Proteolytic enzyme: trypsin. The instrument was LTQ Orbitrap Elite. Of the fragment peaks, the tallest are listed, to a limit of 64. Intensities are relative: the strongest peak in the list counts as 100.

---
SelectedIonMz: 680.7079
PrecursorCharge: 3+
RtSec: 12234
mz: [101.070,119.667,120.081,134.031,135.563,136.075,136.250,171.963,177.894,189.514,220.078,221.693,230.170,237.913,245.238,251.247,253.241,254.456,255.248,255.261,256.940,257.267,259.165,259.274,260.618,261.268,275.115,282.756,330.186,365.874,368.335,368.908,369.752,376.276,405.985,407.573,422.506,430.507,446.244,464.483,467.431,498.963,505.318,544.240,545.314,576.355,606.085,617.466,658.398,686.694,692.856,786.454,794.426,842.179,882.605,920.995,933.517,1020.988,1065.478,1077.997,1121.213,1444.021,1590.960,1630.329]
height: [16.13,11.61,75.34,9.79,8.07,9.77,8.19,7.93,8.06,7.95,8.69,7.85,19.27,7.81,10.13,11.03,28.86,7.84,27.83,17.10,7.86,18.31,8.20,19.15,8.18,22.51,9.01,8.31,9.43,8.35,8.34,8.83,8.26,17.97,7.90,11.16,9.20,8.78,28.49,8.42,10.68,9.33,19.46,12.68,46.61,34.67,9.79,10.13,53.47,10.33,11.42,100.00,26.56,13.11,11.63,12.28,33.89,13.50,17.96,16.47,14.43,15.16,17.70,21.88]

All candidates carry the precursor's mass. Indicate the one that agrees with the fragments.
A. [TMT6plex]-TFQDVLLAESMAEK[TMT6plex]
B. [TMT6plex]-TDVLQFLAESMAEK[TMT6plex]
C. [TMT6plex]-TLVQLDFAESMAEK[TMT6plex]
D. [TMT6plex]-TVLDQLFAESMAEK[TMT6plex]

B, sequence [TMT6plex]-TDVLQFLAESMAEK[TMT6plex]. Tally of matched b and y ions: 5 for A, 9 for B, 4 for C and 6 for D.

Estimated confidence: 99%
Marked peaks:
101.070  Q immonium
120.081  F immonium
230.170  tag ion
376.276  y1
446.244  b2
505.318  y2
545.314  b3
576.355  y3
658.398  b4
786.454  b5
794.426  y5
933.517  b6